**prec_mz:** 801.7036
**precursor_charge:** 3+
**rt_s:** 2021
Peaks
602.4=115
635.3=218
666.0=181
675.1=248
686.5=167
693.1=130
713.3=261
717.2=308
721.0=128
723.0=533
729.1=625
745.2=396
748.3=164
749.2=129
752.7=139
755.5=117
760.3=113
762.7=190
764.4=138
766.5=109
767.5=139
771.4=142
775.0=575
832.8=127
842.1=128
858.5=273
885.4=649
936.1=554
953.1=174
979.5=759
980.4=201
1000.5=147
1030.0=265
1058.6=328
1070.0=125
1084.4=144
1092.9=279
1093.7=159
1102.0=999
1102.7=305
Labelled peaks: y21++ 1102.0; y18++ 979.5; y16++ 885.4; y17++ 936.1; y20++ 1058.6; y19++ 1030.0; y13++ 713.3; y7 764.4; y15++ 842.1
Peptide candidates: {"SISGTSTSEKPNSM[Oxidation]DTANTSPFK": 0.99}
PTMs: oxidation on M14; Chemical formula: C98H159N27O41S; Theoretical neutral mass: 2402.0907 Da; Precursor mass error: -0.7 ppm; Bonds covered: 9 of 22; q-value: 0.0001

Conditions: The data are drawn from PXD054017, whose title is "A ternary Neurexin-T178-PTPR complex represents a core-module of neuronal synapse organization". The study covers Mus musculus and Rattus norvegicus. Conditions of this sample: material: brain membrane fraction; genotype: NRX3 knockout; treatment: affinity purification with anti-NRX3; method: Orbitrap Elite, CID top10. Protease: trypsin. Ion dissociation was performed by CID. Expect fragment mass errors of up to 0.5 m/z.